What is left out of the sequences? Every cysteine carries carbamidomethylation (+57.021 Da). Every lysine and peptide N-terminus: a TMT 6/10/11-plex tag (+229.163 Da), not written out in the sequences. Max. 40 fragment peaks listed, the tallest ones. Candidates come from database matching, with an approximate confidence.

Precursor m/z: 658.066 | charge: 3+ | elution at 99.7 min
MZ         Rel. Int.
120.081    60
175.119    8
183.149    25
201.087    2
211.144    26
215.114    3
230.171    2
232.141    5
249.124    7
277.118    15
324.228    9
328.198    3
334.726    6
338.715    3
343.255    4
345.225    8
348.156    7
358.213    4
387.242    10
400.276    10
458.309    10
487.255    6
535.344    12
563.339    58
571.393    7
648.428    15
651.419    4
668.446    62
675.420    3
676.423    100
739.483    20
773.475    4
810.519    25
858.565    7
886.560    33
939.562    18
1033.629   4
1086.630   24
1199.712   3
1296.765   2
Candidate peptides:
  LGYIPIFEAAPLIIGR	confident, 99%
Modified residues: only the fixed ones | Molecular formula: C93[13C]4H155N20[15N]O22 | Theoretical neutral mass: 1971.1760 Da | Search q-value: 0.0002 | Residues whose order the peaks leave open: none
Peak labels:
- 120.081: immonium F
- 175.119: y1
- 183.149: internal IP-CO
- 201.087: internal EA
- 211.144: internal IP
- 215.114: y2-NH3
- 230.171: whole tag
- 232.141: y2
- 249.124: internal FE-CO
- 277.118: internal FE
- 324.228: internal IPI
- 328.198: y3-NH3
- 334.726: y6++
- 343.255: b1
- 345.225: y3
- 348.156: internal FEA
- 358.213: internal PIF
- 400.276: b2
- 458.309: y4
- 487.255: internal PIFE
- 535.344: a3
- 563.339: b3
- 571.393: y5
- 648.428: a4
- 651.419: y6-NH3
- 668.446: y6
- 676.423: b4
- 739.483: y7
- 773.475: b5
- 810.519: y8
- 858.565: a6
- 886.560: b6
- 939.562: y9
- 1033.629: b7
- 1086.630: y10
- 1199.712: y11
- 1296.765: y12

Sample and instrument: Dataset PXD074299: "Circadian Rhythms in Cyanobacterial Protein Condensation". The sample was obtained from Synechococcus elongatus PCC 7942 = FACHB-805. Conditions of this sample: strain: PCC 7942; time: dusk; extract: insoluble pellet fraction. Digestion enzyme: trypsin. Instrument: Orbitrap Fusion Lumos, HCD.